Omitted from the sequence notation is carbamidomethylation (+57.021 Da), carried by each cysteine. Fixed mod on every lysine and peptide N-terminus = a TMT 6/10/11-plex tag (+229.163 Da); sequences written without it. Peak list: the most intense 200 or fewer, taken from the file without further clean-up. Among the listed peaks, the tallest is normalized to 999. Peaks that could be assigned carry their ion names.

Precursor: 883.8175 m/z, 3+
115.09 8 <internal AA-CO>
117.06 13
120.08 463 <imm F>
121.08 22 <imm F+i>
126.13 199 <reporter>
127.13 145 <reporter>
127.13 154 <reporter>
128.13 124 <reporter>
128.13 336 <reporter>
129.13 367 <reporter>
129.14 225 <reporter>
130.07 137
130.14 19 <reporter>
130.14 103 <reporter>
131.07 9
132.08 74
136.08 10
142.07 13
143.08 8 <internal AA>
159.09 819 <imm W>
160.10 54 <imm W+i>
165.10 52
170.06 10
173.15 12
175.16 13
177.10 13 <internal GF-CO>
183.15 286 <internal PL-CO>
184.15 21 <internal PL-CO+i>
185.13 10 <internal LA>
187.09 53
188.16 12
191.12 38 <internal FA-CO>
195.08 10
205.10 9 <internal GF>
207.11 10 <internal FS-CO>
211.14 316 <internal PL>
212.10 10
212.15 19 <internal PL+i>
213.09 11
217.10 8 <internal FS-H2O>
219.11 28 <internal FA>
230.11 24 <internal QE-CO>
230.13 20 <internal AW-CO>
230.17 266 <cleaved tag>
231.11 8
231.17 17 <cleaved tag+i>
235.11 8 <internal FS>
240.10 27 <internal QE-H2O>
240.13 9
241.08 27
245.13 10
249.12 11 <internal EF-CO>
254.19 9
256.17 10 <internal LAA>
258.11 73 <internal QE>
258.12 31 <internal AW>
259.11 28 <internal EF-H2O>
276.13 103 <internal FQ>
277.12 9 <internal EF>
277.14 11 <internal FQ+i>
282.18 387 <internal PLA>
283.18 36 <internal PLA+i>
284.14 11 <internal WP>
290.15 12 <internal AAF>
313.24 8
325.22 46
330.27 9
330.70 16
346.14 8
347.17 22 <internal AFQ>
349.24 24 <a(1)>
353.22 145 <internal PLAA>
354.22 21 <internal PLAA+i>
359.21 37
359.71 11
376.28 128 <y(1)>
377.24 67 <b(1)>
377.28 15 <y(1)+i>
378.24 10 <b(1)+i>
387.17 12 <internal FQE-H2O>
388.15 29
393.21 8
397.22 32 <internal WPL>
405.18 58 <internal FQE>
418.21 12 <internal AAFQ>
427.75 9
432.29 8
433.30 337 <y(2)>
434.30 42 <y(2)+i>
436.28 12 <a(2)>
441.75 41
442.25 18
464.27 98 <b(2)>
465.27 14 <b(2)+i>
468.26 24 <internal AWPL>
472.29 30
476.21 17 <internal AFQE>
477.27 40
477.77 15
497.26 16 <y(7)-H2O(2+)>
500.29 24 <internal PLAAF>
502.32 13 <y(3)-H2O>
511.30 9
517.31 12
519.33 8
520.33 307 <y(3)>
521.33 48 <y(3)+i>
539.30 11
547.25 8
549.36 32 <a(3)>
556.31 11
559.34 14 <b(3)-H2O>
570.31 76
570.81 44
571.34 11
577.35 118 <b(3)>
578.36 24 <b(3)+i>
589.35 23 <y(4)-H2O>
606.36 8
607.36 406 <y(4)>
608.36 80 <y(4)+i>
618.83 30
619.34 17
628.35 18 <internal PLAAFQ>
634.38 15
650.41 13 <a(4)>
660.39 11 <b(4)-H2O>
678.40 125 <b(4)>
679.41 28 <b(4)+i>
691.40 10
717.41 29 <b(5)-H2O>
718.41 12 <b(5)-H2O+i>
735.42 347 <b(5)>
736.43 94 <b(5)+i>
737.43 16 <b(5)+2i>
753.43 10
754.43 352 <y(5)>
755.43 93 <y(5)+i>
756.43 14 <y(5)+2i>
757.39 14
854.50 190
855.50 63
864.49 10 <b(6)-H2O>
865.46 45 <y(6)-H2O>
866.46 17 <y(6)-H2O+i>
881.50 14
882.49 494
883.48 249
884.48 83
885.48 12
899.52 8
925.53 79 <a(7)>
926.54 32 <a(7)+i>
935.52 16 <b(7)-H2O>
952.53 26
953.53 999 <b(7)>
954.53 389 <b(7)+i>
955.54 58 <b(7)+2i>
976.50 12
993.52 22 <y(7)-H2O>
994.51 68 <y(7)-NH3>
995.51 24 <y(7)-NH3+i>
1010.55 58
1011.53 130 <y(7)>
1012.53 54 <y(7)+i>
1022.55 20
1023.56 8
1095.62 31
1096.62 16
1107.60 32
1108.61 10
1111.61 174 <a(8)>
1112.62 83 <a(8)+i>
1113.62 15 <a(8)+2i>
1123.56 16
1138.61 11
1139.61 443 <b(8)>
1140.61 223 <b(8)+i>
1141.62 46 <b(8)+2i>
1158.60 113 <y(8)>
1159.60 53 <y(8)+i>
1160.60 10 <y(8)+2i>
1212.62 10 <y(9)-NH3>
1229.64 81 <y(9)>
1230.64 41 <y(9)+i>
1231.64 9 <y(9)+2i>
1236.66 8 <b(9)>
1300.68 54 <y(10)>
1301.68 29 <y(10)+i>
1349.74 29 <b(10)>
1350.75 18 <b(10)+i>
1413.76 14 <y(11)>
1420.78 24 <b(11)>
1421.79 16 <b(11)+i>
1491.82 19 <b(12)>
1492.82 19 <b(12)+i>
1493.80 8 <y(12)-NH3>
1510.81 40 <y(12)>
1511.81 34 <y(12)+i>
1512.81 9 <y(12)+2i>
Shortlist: {"FSLTGFAWPLAAFQEFSSGK": 0.90}
Formula: C122[13C]8H187N25[15N]2O32
Calculated mass: 2648.4045 Da
Error: +9.9 ppm
Explained intensity: 83%
Cleavages seen: 17 of 19
Residues the ladder does not order: F6-A7, Q14-E15

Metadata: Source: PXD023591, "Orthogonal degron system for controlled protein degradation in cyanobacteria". The biological material was derived from Synechococcus elongatus PCC 7942 = FACHB-805. The sample: strain: PCC 7942; method: TMT labelling, nanoLC-MS/MS Q Exactive HF-X, HCD DDA; mixed conditions: uninduced, 2 h induced, 4 h induced degron system (3 replicates each). Protease used: trypsin.